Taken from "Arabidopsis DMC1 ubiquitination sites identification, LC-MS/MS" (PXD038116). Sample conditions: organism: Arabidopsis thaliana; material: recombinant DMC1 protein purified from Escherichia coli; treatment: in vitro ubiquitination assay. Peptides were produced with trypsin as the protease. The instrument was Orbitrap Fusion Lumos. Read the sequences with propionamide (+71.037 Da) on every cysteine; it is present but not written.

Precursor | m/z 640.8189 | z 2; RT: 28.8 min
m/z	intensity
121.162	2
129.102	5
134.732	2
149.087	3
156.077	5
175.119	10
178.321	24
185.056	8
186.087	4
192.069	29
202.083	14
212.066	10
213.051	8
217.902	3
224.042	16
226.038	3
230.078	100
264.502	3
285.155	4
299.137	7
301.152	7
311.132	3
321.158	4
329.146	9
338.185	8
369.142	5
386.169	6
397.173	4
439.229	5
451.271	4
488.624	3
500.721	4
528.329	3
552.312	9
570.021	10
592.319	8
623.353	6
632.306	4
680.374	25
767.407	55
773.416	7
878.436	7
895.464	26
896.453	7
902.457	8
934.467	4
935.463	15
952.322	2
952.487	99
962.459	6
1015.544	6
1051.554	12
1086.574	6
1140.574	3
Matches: {"DNVGQSGATIYR": "high, 99%"}
PTMs: none
Chemical formula: C53H85N17O20
Intensity explained: 71%
Cleavages seen: 10 of 11
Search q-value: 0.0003
Annotation:
121.162	2	n/a
129.102	5	n/a
134.732	2	n/a
149.087	3	n/a
156.077	5	n/a
175.119	10	y1
178.321	24	n/a
185.056	8	n/a
186.087	4	internal GQ
192.069	29	n/a
202.083	14	a2
212.066	10	b2-H2O
213.051	8	b2-NH3
217.902	3	n/a
224.042	16	n/a
226.038	3	n/a
230.078	100	b2
264.502	3	n/a
285.155	4	internal VGQ
299.137	7	n/a
301.152	7	a3
311.132	3	b3-H2O
321.158	4	y2-NH3
329.146	9	b3
338.185	8	y2
369.142	5	b4-NH3
386.169	6	b4
397.173	4	n/a
439.229	5	y8-H2O++
451.271	4	y3
488.624	3	n/a
500.721	4	n/a
528.329	3	n/a
552.312	9	y4
570.021	10	n/a
592.319	8	n/a
623.353	6	y5
632.306	4	p-NH3++
680.374	25	y6
767.407	55	y7
773.416	7	n/a
878.436	7	y8-NH3
895.464	26	y8
896.453	7	n/a
902.457	8	n/a
934.467	4	y9-H2O
935.463	15	y9-NH3
952.322	2	n/a
952.487	99	y9
962.459	6	n/a
1015.544	6	n/a
1051.554	12	y10
1086.574	6	n/a
1140.574	3	n/a